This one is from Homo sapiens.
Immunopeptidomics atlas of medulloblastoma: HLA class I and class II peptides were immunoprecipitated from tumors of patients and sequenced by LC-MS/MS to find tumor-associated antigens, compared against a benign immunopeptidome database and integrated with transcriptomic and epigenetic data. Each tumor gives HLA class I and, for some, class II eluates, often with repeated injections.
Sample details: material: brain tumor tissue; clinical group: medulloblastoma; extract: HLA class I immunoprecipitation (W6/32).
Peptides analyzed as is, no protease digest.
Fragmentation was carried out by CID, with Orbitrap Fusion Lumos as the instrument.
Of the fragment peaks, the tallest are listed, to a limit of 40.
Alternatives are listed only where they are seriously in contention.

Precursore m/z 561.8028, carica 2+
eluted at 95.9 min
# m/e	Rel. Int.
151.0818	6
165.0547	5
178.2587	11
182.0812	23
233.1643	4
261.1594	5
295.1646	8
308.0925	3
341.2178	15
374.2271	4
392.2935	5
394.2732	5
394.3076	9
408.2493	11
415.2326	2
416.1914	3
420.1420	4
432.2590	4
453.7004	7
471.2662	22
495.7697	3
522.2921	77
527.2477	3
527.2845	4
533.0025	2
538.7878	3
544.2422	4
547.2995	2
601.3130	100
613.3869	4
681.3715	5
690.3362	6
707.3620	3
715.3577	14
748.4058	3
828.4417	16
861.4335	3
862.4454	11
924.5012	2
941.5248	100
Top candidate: FLPGWNLIY (prob. 0.99)
Modifications: none | Precursor mass error: +0.1 ppm | Matched intensity: 75% | Cleavages seen: 6 of 8 | Protein: ATP-dependent RNA helicase A (DHX9, Q08211) | Protein positions: 656-664 | Organism: Homo sapiens
Identified fragments: 182.0812 -> y1; 233.1643 -> a2; 261.1594 -> b2; 295.1646 -> y2; 341.2178 -> int. NLI; 408.2493 -> y3; 415.2326 -> b4; 522.2921 -> y4; 601.3130 -> b5; 681.3715 -> int. PGWNLI; 715.3577 -> b6; 828.4417 -> b7; 862.4454 -> y7; 924.5012 -> b8-NH3; 941.5248 -> b8